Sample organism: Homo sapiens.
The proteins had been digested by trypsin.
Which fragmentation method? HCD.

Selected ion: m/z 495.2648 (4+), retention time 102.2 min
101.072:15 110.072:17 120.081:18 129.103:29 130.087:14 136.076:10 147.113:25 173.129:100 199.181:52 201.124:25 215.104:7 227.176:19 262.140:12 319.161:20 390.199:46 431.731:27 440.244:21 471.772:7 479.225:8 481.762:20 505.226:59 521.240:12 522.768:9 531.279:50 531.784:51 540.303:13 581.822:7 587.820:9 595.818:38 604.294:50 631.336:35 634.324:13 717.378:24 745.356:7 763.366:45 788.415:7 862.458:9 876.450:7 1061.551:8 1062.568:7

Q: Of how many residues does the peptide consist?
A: The peptide has 18 residues.

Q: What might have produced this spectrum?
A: SIPTHREIQQALVDAGDK
Match confidence: 99%

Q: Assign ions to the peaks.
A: 173.129 -> a2+; 505.226 -> y5+; 531.784 -> b9++; 604.294 -> y6+; 390.199 -> y4+; 595.818 -> b10++; 631.336 -> b11++; 129.103 -> y1-H2O+; 147.113 -> y1+; 201.124 -> b2+; 717.378 -> y7+; 319.161 -> y3+; 110.072 -> Imm-H; 101.072 -> Imm-Q; 130.087 -> y1-NH3+; 262.140 -> y2+; 522.768 -> y10++; 788.415 -> y8+; 1062.568 -> b9+; 215.104 -> int(VD)